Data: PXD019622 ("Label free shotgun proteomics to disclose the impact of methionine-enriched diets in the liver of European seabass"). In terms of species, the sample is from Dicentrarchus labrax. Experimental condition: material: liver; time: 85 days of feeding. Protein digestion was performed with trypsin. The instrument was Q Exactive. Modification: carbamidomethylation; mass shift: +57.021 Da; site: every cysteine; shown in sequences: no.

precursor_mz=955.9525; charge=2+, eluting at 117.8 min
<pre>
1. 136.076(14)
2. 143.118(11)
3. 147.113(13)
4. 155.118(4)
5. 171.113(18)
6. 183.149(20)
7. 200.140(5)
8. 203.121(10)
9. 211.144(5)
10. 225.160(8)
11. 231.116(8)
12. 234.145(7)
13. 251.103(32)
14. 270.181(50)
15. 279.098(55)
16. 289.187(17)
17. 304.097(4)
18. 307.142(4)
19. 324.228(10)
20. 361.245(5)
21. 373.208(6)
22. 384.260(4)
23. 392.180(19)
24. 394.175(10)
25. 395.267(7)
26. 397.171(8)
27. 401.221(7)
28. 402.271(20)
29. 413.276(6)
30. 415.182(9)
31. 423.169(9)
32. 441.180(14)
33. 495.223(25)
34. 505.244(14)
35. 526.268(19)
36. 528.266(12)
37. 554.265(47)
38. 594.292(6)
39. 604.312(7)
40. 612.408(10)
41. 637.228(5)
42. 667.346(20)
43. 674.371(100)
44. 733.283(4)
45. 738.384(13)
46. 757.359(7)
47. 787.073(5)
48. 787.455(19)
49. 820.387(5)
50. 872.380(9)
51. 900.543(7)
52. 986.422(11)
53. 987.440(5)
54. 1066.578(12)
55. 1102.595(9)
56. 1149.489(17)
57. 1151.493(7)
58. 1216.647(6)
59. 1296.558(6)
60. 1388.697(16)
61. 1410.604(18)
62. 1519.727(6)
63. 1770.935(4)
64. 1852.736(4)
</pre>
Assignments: [(147.113, "y1"), (361.245, "y3"), (674.371, "y6"), (787.455, "y7"), (900.543, "y8"), (1102.595, "y10"), (1216.647, "y11"), (1388.697, "y13"), (1519.727, "y14"), (279.098, "b2"), (392.180, "b3"), (251.103, "a2"), (304.097, "internal-MGD"), (324.228, "internal-IIP"), (415.182, "internal-PTDT"), (528.266, "internal-PTDTI"), (136.076, "imm(Y)")]
ID: DYLMGDNSDIIPTDTIK (confident, 99%)
Modified residues: none
Elemental formula: C82H131N19O31S
Theoretical neutral mass: 1909.8979 Da
Precursor mass error: -3.9 ppm
Share of listed intensity explained: 38%
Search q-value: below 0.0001
Source protein: Uricase (uox, A0A8C4IAE6)
Residues: 51-67
Species: Dicentrarchus labrax
Stretches of unproven order: D1-Y2, G5-D6, S8-D9, P12-D14, T15-I16
Probably co-isolated: GIVMVNFYNDYVTCSK, charge 2, m/z 955.44; its peaks: b2 171.113, y2 234.145, b3 270.181, y3 394.175, b4 401.221, y4 495.223, y5 594.292, y6 757.359, y7 872.380, y8 986.422, y9 1149.489, y10 1296.558, y11 1410.604